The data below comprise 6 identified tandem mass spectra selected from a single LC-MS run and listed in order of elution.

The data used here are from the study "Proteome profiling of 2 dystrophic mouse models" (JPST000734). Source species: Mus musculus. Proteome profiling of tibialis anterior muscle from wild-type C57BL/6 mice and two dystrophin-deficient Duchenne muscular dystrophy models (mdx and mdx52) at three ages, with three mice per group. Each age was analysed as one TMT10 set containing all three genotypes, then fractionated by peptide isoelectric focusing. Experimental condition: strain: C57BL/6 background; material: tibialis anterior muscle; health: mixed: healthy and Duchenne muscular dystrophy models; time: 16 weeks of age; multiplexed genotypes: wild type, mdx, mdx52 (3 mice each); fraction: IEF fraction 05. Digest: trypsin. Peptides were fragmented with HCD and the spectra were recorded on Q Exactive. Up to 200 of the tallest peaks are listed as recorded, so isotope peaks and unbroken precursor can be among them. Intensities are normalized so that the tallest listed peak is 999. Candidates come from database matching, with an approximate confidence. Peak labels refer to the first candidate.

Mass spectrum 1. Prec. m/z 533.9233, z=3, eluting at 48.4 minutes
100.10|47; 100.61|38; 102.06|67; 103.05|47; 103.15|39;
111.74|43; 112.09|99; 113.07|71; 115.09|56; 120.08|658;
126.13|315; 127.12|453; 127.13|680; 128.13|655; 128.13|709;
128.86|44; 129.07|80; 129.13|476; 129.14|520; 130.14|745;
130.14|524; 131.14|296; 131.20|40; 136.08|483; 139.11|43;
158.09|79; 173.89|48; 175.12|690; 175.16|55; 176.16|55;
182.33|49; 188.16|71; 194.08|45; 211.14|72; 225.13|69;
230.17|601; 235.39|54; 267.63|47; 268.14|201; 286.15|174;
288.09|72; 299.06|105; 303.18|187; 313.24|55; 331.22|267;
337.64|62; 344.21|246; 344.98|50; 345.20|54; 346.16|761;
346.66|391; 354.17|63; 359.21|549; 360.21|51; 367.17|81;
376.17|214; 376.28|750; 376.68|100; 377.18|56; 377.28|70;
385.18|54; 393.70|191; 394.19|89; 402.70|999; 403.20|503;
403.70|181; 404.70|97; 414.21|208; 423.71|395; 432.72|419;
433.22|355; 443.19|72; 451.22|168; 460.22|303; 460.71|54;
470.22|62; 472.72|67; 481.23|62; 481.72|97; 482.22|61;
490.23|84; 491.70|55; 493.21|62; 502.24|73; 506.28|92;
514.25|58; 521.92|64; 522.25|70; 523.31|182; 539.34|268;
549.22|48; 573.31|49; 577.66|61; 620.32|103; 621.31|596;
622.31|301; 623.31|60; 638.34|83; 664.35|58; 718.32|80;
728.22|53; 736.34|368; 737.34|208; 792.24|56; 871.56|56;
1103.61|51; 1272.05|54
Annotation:
175.12  y1+
303.18  y2+
376.17  y6++
432.72  y7++
490.23  y8++
359.21  b1+
506.28  b2+
621.31  b3+
736.34  b4+
158.09  y1-NH3+
286.15  y2-NH3+
367.17  y6-H2O++
423.71  y7-H2O++
481.23  y8-H2O++
481.72  y8-NH3++
718.32  b4-H2O+
331.22  a1+
102.06  imm E
112.09  imm R-NH3
120.08  imm F
230.17  intact tag
126.13  tag reporter
127.12  tag reporter
127.13  tag reporter
128.13  tag reporter
128.13  tag reporter
129.13  tag reporter
129.14  tag reporter
130.14  tag reporter
130.14  tag reporter
131.14  tag reporter
360.21  b1+ iso1
376.68  y6++ iso1
377.18  y6++ iso2
433.22  y7++ iso1
482.22  y8-NH3++ iso1
622.31  b3+ iso1
623.31  b3+ iso2
737.34  b4+ iso1
Interpretation: [TMT6plex]-EFDDLPLAEQR with a calcium ion in place of two protons (+37.947 Da) (unlocalised)
Probability: 90%
Source protein: Sarcoplasmic/endoplasmic reticulum calcium ATPase 1 (Atp2a1, Q8R429)
Residues: 657-667

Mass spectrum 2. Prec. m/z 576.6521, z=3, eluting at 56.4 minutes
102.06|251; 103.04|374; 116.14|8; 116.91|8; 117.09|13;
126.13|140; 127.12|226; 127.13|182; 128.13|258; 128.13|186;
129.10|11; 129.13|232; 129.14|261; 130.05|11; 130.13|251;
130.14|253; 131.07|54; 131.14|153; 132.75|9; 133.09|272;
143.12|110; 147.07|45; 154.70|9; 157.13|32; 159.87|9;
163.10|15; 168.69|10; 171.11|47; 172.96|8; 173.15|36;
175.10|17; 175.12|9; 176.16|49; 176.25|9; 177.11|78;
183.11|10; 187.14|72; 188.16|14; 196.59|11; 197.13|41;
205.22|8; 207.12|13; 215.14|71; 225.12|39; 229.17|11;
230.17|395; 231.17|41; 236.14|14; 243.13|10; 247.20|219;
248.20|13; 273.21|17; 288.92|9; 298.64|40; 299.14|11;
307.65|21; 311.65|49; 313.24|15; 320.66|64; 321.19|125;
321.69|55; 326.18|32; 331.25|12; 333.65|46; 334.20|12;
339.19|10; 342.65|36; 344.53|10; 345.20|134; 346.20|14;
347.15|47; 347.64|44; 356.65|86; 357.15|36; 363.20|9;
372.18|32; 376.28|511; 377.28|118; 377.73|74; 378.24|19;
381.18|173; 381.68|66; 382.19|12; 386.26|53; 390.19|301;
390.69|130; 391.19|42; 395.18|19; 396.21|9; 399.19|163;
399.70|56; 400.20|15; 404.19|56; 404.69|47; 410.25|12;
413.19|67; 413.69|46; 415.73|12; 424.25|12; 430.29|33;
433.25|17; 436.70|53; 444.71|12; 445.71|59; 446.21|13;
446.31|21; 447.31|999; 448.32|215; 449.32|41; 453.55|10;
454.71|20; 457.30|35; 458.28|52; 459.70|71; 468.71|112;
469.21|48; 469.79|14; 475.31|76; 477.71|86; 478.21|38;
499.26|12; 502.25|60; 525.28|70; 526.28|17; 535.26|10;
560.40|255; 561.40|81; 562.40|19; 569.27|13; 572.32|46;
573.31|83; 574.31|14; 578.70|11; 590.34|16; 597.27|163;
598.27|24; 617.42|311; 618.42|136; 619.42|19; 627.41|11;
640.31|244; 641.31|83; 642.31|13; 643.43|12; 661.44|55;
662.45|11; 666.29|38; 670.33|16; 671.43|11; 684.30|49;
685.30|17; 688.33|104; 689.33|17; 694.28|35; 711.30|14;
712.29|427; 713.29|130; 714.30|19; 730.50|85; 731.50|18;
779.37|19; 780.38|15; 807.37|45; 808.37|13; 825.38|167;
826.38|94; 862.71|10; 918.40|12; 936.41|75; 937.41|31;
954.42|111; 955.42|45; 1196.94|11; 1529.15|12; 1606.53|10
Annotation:
376.28  y1+
447.31  y2+
560.40  y3+
661.44  y4+
345.20  b1+
458.28  b2+
597.27  b3+
712.29  b4+
825.38  b5+
954.42  b6+
643.43  y4-H2O+
694.28  b4-H2O+
807.37  b5-H2O+
936.41  b6-H2O+
430.29  a2+
569.27  a3+
684.30  a4+
102.06  imm E
230.17  intact tag
126.13  tag reporter
127.12  tag reporter
127.13  tag reporter
128.13  tag reporter
128.13  tag reporter
129.13  tag reporter
129.14  tag reporter
130.13  tag reporter
130.14  tag reporter
131.14  tag reporter
231.17  intact tag iso1
346.20  b1+ iso1
377.28  y1+ iso1
448.32  y2+ iso1
449.32  y2+ iso2
561.40  y3+ iso1
562.40  y3+ iso2
598.27  b3+ iso1
662.45  y4+ iso1
685.30  a4+ iso1
713.29  b4+ iso1
714.30  b4+ iso2
808.37  b5-H2O+ iso1
826.38  b5+ iso1
937.41  b6-H2O+ iso1
955.42  b6+ iso1
Interpretation: [TMT6plex]-DIDDLELTLAK[TMT6plex], carrying an aluminium ion in place of three protons (+23.958 Da) at an undetermined site
Probability: 90%

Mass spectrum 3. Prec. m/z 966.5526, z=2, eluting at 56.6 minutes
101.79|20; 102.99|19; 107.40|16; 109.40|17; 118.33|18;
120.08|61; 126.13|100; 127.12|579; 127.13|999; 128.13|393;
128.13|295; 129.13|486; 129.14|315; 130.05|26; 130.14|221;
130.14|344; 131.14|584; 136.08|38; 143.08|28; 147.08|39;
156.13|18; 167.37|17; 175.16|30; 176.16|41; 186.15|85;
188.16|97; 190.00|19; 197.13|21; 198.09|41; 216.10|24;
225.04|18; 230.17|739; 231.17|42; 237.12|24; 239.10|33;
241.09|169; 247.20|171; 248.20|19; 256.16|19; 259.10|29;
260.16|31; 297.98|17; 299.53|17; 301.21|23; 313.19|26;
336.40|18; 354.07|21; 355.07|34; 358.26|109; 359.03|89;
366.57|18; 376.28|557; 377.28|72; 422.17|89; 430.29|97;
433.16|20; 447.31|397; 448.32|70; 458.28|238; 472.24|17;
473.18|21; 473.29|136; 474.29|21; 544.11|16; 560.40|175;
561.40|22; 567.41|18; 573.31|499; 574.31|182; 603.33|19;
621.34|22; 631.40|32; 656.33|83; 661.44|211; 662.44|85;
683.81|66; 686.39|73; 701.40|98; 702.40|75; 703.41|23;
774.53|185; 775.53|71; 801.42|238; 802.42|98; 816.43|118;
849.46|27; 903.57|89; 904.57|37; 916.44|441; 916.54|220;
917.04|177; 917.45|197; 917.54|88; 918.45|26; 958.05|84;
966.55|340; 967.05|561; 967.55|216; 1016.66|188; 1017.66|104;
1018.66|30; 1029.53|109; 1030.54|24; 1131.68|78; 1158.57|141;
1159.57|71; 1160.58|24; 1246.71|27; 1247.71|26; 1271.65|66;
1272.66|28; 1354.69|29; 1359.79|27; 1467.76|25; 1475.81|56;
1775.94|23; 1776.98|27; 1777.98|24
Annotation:
376.28  y1+
447.31  y2+
560.40  y3+
661.44  y4+
774.53  y5+
903.57  y6+
1016.66  y7+
1131.68  y8+
1246.71  y9+
1359.79  y10+
458.28  b1+
573.31  b2+
686.39  b3+
801.42  b4+
916.44  b5+
1029.53  b6+
1158.57  b7+
1271.65  b8+
358.26  y1-H2O+
1354.69  b9-H2O+
430.29  a1+
966.55  p++
473.18  int DDLE
230.17  intact tag
126.13  tag reporter
127.12  tag reporter
127.13  tag reporter
128.13  tag reporter
128.13  tag reporter
129.13  tag reporter
129.14  tag reporter
130.14  tag reporter
130.14  tag reporter
131.14  tag reporter
231.17  intact tag iso1
377.28  y1+ iso1
448.32  y2+ iso1
561.40  y3+ iso1
574.31  b2+ iso1
662.44  y4+ iso1
775.53  y5+ iso1
802.42  b4+ iso1
904.57  y6+ iso1
917.45  b5+ iso1
918.45  b5+ iso2
967.05  p++ iso1
967.55  p++ iso2
1017.66  y7+ iso1
1018.66  y7+ iso2
1030.54  b6+ iso1
1159.57  b7+ iso1
1160.58  b7+ iso2
1247.71  y9+ iso1
1272.66  b8+ iso1
Interpretation: [TMT6plex]-K[Succinyl]DIDDLELTLAK[TMT6plex]
Probability: 90%
Error: +2.0 ppm
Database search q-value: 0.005

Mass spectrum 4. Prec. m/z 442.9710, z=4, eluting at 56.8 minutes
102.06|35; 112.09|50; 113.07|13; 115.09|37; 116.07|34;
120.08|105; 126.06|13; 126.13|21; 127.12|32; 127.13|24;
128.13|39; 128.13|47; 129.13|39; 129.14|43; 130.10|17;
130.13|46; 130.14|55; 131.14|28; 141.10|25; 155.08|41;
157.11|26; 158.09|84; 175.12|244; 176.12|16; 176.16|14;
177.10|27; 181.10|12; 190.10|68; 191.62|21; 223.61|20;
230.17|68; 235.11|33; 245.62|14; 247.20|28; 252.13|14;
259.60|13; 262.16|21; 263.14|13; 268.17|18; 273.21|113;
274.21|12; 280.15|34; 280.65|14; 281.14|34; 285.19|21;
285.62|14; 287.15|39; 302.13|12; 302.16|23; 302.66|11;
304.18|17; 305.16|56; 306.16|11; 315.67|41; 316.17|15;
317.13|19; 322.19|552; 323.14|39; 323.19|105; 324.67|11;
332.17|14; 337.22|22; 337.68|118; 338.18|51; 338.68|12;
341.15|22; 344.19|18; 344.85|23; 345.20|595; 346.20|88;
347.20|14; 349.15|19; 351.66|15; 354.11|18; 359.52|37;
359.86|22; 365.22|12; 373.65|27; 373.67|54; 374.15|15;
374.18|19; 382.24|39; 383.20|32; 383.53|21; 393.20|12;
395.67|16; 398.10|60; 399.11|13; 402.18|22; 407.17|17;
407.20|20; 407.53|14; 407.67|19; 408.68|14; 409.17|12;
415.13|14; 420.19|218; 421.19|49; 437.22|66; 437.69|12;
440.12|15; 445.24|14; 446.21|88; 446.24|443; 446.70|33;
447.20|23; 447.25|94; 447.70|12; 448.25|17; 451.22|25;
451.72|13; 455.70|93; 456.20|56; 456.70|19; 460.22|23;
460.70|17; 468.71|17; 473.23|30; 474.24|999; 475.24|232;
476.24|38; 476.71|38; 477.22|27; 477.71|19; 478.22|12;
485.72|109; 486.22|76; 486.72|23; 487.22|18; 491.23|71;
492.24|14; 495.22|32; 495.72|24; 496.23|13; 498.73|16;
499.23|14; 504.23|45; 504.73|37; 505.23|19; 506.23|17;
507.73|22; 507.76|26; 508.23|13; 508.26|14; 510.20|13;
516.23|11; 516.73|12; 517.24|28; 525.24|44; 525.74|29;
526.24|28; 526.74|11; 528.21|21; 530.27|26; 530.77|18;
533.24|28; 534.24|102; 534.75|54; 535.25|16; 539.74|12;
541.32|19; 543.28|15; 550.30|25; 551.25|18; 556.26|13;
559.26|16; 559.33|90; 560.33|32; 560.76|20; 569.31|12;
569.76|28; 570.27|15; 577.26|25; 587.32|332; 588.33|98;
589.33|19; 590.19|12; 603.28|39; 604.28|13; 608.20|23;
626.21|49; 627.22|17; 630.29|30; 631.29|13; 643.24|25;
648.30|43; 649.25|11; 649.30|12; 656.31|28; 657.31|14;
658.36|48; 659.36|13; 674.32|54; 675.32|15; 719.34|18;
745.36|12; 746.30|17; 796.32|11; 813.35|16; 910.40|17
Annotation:
175.12  y1+
322.19  y2+
437.22  y3+
550.30  y4+
408.68  y6++
507.73  y8++
556.26  y9++
345.20  b1+
474.24  b2+
587.32  b3+
658.36  b4+
157.11  y1-H2O+
158.09  y1-NH3+
304.18  y2-H2O+
305.16  y2-NH3+
420.19  y3-NH3+
498.73  y8-H2O++
569.31  b3-H2O+
446.24  a2+
559.33  a3+
102.06  imm E
112.09  imm R-NH3
120.08  imm F
230.17  intact tag
126.13  tag reporter
127.12  tag reporter
127.13  tag reporter
128.13  tag reporter
128.13  tag reporter
129.13  tag reporter
129.14  tag reporter
130.13  tag reporter
130.14  tag reporter
131.14  tag reporter
176.12  y1+ iso1
306.16  y2-NH3+ iso1
323.19  y2+ iso1
346.20  b1+ iso1
347.20  b1+ iso2
421.19  y3-NH3+ iso1
447.25  a2+ iso1
448.25  a2+ iso2
475.24  b2+ iso1
476.24  b2+ iso2
499.23  y8-H2O++ iso1
508.23  y8++ iso1
560.33  a3+ iso1
588.33  b3+ iso1
589.33  b3+ iso2
659.36  b4+ iso1
Interpretation: [TMT6plex]-DELAPPTLDLDFR plus a calcium ion in place of two protons (+37.947 Da), site not determined
Probability: 90%
Source protein: Titin (Ttn, A2ASS6)
Residues: 18602-18614

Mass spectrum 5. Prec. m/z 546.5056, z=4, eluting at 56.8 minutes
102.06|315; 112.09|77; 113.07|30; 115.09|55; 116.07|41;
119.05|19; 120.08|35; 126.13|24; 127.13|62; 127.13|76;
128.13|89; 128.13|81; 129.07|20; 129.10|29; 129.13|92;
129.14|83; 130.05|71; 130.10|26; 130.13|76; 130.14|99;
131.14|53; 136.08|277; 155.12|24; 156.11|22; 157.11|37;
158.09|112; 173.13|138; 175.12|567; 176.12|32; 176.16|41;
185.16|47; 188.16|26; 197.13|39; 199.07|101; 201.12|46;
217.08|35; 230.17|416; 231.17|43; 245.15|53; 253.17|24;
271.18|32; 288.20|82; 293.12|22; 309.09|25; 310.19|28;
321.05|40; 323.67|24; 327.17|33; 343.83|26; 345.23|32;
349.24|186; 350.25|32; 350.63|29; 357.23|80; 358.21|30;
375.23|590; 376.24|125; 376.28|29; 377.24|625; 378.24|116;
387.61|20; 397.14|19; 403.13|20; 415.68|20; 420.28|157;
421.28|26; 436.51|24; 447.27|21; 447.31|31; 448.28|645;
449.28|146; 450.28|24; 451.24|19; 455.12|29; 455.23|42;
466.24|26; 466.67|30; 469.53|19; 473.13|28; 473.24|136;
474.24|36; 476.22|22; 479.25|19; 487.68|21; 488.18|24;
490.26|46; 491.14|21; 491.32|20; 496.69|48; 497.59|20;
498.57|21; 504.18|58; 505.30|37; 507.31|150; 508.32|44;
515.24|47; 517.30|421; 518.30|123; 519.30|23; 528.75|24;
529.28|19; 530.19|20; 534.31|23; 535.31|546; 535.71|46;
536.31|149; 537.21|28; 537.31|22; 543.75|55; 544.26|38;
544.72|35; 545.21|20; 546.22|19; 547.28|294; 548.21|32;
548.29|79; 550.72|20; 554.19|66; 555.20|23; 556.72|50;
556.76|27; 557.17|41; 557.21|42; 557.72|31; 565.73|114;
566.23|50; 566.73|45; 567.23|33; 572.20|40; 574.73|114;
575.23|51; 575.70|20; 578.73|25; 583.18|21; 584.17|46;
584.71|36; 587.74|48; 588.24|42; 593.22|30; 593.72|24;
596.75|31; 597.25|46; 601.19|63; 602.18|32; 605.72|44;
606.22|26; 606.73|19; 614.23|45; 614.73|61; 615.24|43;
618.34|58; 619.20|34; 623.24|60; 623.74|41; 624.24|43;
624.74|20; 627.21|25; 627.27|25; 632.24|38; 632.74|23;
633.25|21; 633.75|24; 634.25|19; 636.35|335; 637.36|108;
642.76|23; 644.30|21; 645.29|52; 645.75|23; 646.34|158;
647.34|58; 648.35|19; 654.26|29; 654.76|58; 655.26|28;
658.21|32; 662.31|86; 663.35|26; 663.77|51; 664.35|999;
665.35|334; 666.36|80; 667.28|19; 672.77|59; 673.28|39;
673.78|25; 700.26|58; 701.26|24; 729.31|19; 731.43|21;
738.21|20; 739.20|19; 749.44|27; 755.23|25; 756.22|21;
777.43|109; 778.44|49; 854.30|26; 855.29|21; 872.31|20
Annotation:
175.12  y1+
288.20  y2+
375.23  y3+
490.26  y4+
700.26  y6+
350.63  y6++
496.69  y8++
596.75  y10++
654.26  y11++
377.24  b1+
448.28  b2+
535.31  b3+
664.35  b4+
777.43  b5+
157.11  y1-H2O+
158.09  y1-NH3+
271.18  y2-NH3+
357.23  y3-H2O+
358.21  y3-NH3+
473.24  y4-NH3+
529.28  y5-H2O+
487.68  y8-H2O++
537.21  y9-H2O++
587.74  y10-H2O++
517.30  b3-H2O+
646.34  b4-H2O+
349.24  a1+
420.28  a2+
507.31  a3+
636.35  a4+
749.44  a5+
173.13  int TV-CO
199.07  int SE-H2O
201.12  int TV
217.08  int SE
293.12  int YE
102.06  imm E
112.09  imm R-NH3
120.08  imm F
136.08  imm Y
230.17  intact tag
126.13  tag reporter
127.13  tag reporter
127.13  tag reporter
128.13  tag reporter
128.13  tag reporter
129.13  tag reporter
129.14  tag reporter
130.13  tag reporter
130.14  tag reporter
131.14  tag reporter
176.12  y1+ iso1
231.17  intact tag iso1
350.25  a1+ iso1
376.24  y3+ iso1
378.24  b1+ iso1
421.28  a2+ iso1
449.28  b2+ iso1
450.28  b2+ iso2
474.24  y4-NH3+ iso1
488.18  y8-H2O++ iso1
508.32  a3+ iso1
518.30  b3-H2O+ iso1
519.30  b3-H2O+ iso2
536.31  b3+ iso1
537.31  b3+ iso2
588.24  y10-H2O++ iso1
597.25  y10++ iso1
637.36  a4+ iso1
647.34  b4-H2O+ iso1
648.35  b4-H2O+ iso2
665.35  b4+ iso1
666.36  b4+ iso2
701.26  y6+ iso1
778.44  b5+ iso1
Interpretation: [TMT6plex]-FASEIVDTVYEDGDSIR, carrying a calcium ion in place of two protons (+37.947 Da) at an undetermined site
Probability: 90%
Source protein: Collagen alpha-3(VI) chain (Col6a3, E9PWQ3)
Residues: 1658-1674

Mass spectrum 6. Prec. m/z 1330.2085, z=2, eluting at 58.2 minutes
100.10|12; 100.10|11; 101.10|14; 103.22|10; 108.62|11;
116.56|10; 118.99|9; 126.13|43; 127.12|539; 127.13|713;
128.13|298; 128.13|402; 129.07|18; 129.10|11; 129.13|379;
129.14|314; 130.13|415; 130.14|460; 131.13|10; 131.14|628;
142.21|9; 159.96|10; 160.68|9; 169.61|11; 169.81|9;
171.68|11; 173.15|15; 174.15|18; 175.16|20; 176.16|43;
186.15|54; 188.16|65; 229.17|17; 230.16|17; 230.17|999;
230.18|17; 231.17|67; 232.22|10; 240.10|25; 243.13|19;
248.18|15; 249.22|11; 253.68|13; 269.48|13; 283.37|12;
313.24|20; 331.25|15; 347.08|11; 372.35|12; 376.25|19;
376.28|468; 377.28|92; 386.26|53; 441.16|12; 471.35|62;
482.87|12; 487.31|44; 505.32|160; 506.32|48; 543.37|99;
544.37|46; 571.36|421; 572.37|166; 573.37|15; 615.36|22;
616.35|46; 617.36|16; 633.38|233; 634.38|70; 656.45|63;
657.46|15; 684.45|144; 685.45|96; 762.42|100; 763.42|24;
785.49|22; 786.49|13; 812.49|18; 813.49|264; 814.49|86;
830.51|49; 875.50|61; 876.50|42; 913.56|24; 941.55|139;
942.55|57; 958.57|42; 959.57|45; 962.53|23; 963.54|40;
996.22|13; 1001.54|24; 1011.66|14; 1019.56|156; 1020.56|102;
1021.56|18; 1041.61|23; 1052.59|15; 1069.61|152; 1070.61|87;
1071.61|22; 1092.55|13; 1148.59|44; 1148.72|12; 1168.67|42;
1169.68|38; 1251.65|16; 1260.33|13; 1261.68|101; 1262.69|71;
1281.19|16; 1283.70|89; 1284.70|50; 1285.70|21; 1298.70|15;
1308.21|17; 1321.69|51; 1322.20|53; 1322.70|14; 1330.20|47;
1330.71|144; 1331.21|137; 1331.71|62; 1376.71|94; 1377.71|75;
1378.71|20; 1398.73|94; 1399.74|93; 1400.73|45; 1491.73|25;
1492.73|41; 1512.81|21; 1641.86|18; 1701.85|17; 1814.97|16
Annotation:
376.28  y1+
505.32  y2+
633.38  y3+
762.42  y4+
875.50  y5+
962.53  y6+
1019.56  y7+
1148.59  y8+
1261.68  y9+
1376.71  y10+
1491.73  y11+
571.36  b2+
684.45  b3+
813.49  b4+
941.55  b5+
1069.61  b6+
1168.67  b7+
1283.70  b8+
1398.73  b9+
487.31  y2-H2O+
615.36  y3-H2O+
616.35  y3-NH3+
1001.54  y7-H2O+
1701.85  y13-NH3+
1052.59  b6-NH3+
543.37  a2+
656.45  a3+
785.49  a4+
913.56  a5+
1041.61  a6+
1321.69  p-NH3++
1330.20  p++
243.13  int LE
230.17  intact tag
126.13  tag reporter
127.12  tag reporter
127.13  tag reporter
128.13  tag reporter
128.13  tag reporter
129.13  tag reporter
129.14  tag reporter
130.13  tag reporter
130.14  tag reporter
131.13  tag reporter
131.14  tag reporter
231.17  intact tag iso1
377.28  y1+ iso1
506.32  y2+ iso1
544.37  a2+ iso1
572.37  b2+ iso1
573.37  b2+ iso2
617.36  y3-NH3+ iso1
634.38  y3+ iso1
657.46  a3+ iso1
685.45  b3+ iso1
763.42  y4+ iso1
786.49  a4+ iso1
814.49  b4+ iso1
876.50  y5+ iso1
942.55  b5+ iso1
1020.56  y7+ iso1
1021.56  y7+ iso2
1070.61  b6+ iso1
1071.61  b6+ iso2
1169.68  b7+ iso1
1284.70  b8+ iso1
1285.70  b8+ iso2
1322.20  p-NH3++ iso1
1322.70  p-NH3++ iso2
1330.71  p++ iso1
1331.21  p++ iso2
1331.71  p++ iso3
1377.71  y10+ iso1
1378.71  y10+ iso2
1399.74  b9+ iso1
1400.73  b9+ iso2
1492.73  y11+ iso1
Interpretation: [TMT6plex]-IK[Succinyl]LEQQVDDLEGSLEQEK[TMT6plex]
Probability: 90%
Error: +0.7 ppm
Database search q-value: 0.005